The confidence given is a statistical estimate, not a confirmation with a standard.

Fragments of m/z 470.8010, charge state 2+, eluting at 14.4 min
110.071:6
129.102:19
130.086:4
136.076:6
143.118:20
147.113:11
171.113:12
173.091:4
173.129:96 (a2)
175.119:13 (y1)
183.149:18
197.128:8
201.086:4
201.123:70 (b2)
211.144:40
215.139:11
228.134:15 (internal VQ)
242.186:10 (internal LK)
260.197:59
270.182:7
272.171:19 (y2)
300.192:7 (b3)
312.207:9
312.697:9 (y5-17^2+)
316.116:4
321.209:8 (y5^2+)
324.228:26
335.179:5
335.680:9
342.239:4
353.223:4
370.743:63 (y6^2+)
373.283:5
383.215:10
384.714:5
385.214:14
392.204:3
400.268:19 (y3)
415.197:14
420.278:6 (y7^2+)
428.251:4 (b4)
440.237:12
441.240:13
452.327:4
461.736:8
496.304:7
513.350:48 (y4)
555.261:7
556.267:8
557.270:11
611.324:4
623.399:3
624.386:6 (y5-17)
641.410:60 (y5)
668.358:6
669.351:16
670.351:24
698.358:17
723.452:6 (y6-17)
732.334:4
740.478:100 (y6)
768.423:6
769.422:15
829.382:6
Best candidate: TVVQLKPR (99%)
Molecular formula: C42H77N13O11 | Protein match: Dystonin (Dst, Q91ZU6) | Protein positions: 872-879 | Protein's organism: Mus musculus | Residues the ladder does not order: none

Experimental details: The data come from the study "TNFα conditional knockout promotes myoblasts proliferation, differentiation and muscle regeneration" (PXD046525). Organism of origin: Mus musculus. Peptides were generated by digestion with trypsin. Acquired on Orbitrap Exploris 480 with HCD.